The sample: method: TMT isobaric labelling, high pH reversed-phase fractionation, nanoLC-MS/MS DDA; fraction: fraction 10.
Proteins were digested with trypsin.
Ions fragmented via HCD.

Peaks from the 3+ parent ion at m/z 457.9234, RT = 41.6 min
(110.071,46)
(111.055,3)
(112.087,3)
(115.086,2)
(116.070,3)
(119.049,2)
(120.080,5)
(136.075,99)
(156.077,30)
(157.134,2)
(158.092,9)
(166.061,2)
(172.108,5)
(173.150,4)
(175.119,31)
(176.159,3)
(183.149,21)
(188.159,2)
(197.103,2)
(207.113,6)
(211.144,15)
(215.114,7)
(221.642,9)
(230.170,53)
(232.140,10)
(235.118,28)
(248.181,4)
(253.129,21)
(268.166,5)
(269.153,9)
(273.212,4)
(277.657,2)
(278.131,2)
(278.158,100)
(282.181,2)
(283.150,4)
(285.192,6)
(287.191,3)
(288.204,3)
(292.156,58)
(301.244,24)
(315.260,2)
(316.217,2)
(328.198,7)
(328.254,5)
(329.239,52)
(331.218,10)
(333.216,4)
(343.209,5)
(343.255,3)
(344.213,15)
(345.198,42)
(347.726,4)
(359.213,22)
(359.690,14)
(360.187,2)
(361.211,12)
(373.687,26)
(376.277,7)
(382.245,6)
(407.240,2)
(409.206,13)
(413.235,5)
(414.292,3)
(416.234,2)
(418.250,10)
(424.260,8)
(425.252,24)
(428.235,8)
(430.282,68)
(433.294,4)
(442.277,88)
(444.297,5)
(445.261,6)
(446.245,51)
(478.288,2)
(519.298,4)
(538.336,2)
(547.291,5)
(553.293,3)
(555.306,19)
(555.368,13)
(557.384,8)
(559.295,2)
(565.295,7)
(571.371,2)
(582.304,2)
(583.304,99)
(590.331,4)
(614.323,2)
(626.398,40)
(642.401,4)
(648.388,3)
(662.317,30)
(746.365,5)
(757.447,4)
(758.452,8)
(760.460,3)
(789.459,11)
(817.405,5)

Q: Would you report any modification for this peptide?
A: Yes, a TMT 6/10/11-plex tag on the N-terminus.

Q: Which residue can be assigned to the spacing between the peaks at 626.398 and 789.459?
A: With a residue mass of 163.063, tyrosine (Y) matches the gap of 163.061.

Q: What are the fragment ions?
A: 175.119 y1 +R; 232.140 y2 +G; 442.277 y4 +PL; 221.642 y4 2+; 626.398 y6 +AL; 789.459 y7 +Y; 359.213 b1 +[TMT6plex]-E; 446.245 b2 +S; 583.304 b3 +H; 292.156 b3 2+; 746.365 b4 +Y; 373.687 b4 2+; 817.405 b5 +A; 409.206 b5 2+; 158.092 y1-NH3; 215.114 y2-NH3; 328.198 y3-NH3; 425.252 y4-NH3; 538.336 y5-NH3; 428.235 b2-H2O; 565.295 b3-H2O; 283.150 b3-H2O 2+; 331.218 a1; 418.250 a2; 555.306 a3; 183.149 int LP-CO; 211.144 int LP; 268.166 int PLG; 282.181 int ALP; 110.071 Imm-H; 112.087 Imm-R-NH3; 136.075 Imm-Y; 230.170 tag ion

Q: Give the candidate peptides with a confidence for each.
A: [TMT6plex]-ESHYALPLGR (prob. 99%)

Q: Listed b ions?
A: b1, b2, b3, b4 and b5.